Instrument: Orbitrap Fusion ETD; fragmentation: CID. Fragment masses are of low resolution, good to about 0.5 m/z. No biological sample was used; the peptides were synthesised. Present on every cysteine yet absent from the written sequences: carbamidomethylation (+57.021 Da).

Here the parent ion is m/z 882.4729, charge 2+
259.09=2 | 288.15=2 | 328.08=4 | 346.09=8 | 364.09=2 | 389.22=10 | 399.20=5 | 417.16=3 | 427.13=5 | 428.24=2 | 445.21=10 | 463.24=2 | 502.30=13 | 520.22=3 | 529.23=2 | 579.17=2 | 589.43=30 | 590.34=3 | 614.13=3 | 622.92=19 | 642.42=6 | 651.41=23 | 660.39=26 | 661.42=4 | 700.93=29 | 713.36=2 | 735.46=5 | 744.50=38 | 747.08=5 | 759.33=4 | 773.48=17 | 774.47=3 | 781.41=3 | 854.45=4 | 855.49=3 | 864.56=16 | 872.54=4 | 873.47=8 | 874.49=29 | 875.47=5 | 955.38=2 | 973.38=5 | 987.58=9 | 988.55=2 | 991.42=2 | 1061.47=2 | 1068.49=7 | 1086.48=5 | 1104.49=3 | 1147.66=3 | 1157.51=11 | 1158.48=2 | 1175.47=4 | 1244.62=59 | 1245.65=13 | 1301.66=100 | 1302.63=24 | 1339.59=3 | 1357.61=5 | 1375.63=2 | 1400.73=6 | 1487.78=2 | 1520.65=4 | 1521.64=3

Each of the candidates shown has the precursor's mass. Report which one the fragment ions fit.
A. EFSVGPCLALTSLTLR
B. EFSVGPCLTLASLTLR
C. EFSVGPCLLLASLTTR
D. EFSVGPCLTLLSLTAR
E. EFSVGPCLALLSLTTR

EFSVGPCLTLASLTLR, listed as B. The number of matched b and y ions is 20 for A, 24 for B, 14 for C, 18 for D and 14 for E.

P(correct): 99%
Peaks accounted for: 259.09 -> b_2-H2O; 288.15 -> y_2; 346.09 -> b_3-H2O; 364.09 -> b_3; 389.22 -> y_3; 445.21 -> b_4-H2O; 463.24 -> b_4; 502.30 -> y_4; 520.22 -> b_5; 589.43 -> y_5; 590.34 -> y_5+i; 622.92 -> y_11^2; 651.41 -> y_12^2; 660.39 -> y_6; 661.42 -> y_6+i; 700.93 -> y_13^2; 744.50 -> y_14^2; 759.33 -> b_7-H2O; 773.48 -> y_7; 774.47 -> y_7+i; 873.47 -> precursor-H2O^2; 874.49 -> y_8; 875.47 -> y_8+i; 973.38 -> b_9-H2O; 987.58 -> y_9; 988.55 -> y_9+i; 991.42 -> b_9; 1086.48 -> b_10-H2O; 1104.49 -> b_10; 1147.66 -> y_10; 1157.51 -> b_11-H2O; 1158.48 -> b_11-H2O+i; 1175.47 -> b_11; 1244.62 -> y_11; 1245.65 -> y_11+i; 1301.66 -> y_12; 1302.63 -> y_12+i; 1357.61 -> b_13-H2O; 1375.63 -> b_13; 1400.73 -> y_13; 1487.78 -> y_14